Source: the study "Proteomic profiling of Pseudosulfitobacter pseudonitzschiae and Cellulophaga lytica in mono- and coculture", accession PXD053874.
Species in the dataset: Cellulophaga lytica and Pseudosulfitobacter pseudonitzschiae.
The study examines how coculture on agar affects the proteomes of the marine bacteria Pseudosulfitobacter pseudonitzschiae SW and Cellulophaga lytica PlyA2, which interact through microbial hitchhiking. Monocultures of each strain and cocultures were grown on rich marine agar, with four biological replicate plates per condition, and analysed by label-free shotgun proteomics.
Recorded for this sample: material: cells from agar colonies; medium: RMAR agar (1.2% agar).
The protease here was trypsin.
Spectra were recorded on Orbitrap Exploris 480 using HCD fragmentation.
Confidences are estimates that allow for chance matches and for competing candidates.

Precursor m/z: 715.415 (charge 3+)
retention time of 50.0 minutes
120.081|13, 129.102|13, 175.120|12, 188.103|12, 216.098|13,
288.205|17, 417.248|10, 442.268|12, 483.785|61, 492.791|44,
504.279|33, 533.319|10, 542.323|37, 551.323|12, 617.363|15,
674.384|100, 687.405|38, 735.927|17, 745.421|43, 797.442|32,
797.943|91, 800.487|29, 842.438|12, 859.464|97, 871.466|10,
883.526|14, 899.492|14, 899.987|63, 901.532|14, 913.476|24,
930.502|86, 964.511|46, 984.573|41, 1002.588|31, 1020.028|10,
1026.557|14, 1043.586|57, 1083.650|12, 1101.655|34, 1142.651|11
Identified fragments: y1 = 175.120, y2 = 288.205, y3 = 417.248, y4 = 504.279, y5 = 617.363, y6 = 674.384, y7 = 745.421, y8 = 859.464, y9 = 930.502, y10 = 1043.586, y11 = 1142.651, b7 = 687.405, b8 = 800.487, b9 = 901.532, b10 = 1002.588, b11 = 1101.655, b11(2+) = 551.323, b15(2+) = 735.927, y8-NH3 = 842.438, y9-NH3 = 913.476, y10-NH3 = 1026.557, b9-H2O = 883.526, b9-H2O(2+) = 442.268, b10-H2O = 984.573, b10-H2O(2+) = 492.791, b11-H2O = 1083.650, b11-H2O(2+) = 542.323
Likeliest peptide: KTTLTAAITTVLANAGLSELR
Confidence: 0.99
Mods: none
Elemental formula: C93H166N26O31
Matched intensity: 69%
Bonds covered: 14 of 20
Protein's organism: Cellulophaga lytica
Cleavage: one end was not made by the enzyme